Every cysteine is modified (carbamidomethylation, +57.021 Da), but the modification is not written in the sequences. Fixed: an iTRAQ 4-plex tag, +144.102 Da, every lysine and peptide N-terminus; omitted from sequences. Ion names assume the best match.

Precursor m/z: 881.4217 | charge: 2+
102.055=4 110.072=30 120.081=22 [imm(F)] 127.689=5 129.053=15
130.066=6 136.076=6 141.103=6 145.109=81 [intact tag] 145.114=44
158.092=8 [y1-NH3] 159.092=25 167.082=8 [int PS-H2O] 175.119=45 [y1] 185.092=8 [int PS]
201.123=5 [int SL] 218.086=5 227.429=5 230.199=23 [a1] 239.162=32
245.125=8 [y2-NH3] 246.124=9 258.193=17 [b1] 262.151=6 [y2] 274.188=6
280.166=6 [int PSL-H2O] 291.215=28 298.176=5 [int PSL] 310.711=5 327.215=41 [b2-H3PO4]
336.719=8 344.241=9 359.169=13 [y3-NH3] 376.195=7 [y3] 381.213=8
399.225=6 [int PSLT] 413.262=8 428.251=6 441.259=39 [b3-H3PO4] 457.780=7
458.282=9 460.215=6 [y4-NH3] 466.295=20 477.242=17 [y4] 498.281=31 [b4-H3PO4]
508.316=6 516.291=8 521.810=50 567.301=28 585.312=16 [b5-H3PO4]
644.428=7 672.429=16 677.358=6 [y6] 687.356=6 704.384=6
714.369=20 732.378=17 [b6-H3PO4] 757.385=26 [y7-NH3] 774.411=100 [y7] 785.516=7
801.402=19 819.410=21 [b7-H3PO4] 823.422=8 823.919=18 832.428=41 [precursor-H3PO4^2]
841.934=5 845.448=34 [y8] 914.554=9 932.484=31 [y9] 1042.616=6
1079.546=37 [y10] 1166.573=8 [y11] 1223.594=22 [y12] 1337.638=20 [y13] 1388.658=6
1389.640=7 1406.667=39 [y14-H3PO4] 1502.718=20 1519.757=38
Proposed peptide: LS[+79.9663]NGSFSAPSLTNSR
Confidence in the match: 99%
Modifications: phosphorylation on S2
Chemical formula: C68[13C]3H117N21[15N]O28P
Calculated mass: 1760.8216 Da
Matched intensity: 58%
Cleavages seen: 13 of 14
Protein: Serine/threonine-protein kinase D3 (Prkd3, Q8K1Y2)
Position in protein: 40-54
Neutral mass: 1760.829 Da
Residues the ladder does not order: S10-L11

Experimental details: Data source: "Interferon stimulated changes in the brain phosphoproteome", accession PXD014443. Organism: Mus musculus. Sample details: material: primary astrocytes; extract: singly phosphorylated peptides; fraction: 2. Digest: trypsin. Instrument: Q Exactive.